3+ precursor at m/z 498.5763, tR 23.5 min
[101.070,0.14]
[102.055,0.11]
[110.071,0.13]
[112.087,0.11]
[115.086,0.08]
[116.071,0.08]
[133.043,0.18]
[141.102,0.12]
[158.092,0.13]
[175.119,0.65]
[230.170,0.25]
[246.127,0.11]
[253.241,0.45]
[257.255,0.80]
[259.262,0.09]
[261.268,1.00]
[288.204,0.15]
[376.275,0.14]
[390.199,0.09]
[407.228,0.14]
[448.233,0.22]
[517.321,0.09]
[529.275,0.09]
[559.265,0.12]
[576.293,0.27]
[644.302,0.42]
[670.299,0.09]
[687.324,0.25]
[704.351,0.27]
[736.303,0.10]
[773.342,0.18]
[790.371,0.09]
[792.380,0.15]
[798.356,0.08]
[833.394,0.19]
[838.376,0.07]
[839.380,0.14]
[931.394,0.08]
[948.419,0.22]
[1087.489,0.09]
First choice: (tmt)-C(cam)RDEQQC(cam)IR, 0.99
Mods: a TMT 6/10/11-plex tag on the N-terminus, carbamidomethylation on C1 and carbamidomethylation on C7; Calculated mass: 1492.7078 Da; Intensity explained: 53%; Cleavages seen: 8 of 8; From protein: Uncharacterized protein (MGAL_10B050336, A0A8B6D441); Residues: 118-126; Organism: Mytilus galloprovincialis; Precursor neutral mass: 1492.707 Da; Residues the ladder does not order: none
Peak identities:
101.070  immonium Q
102.055  immonium E
112.087  immonium R-NH3
133.043  immonium C(cam)
158.092  y1-NH3
175.119  y1
230.170  whole tag
288.204  y2
390.199  b1
448.233  y3
529.275  b2-NH3
559.265  y4-NH3
576.293  y4
644.302  b3-NH3
687.324  y5-NH3
704.351  y5
773.342  b4-NH3
790.371  b4
833.394  y6
931.394  y7-NH3
948.419  y7
1087.489  y8-NH3

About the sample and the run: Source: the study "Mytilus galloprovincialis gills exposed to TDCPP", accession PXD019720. Material from Mytilus galloprovincialis was analysed. Sample details: run type: fraction series; material: gills; mixed conditions: control, solvent control (acetone) and TDCPP 10 µg/L at 7 and 28 days; extract: high pH reversed-phase peptide fraction; fraction: fraction 1. Proteolytic enzyme: trypsin. Source instrument: LTQ Orbitrap Elite.